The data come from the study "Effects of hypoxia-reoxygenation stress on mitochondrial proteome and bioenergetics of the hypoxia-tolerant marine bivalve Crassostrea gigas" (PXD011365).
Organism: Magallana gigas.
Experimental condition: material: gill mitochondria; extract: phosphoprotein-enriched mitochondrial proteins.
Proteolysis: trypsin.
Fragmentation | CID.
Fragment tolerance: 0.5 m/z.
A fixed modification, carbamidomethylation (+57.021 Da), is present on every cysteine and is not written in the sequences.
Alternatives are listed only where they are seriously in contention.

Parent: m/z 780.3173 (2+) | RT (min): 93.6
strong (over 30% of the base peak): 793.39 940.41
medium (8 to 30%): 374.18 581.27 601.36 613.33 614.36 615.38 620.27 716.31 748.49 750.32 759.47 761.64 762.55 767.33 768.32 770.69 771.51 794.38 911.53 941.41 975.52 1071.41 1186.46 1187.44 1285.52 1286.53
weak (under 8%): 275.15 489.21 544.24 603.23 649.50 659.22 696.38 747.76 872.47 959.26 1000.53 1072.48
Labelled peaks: [(581.27, "y5"), (696.38, "y6"), (793.39, "y7"), (940.41, "y8"), (1071.41, "y9"), (1186.46, "y10"), (1285.52, "y11"), (275.15, "b2"), (374.18, "b3"), (489.21, "b4"), (620.27, "b5"), (767.33, "b6"), (603.23, "b5-NH3"), (750.32, "b6-NH3"), (768.32, "b6 13C"), (794.38, "y7 13C"), (941.41, "y8 13C"), (1072.48, "y9 13C"), (1187.44, "y10 13C"), (1286.53, "y11 13C")]
First choice: NCVDMFPDYGDAR [near certain, 99%]
PTMs: only the fixed ones
Intensity explained: 63%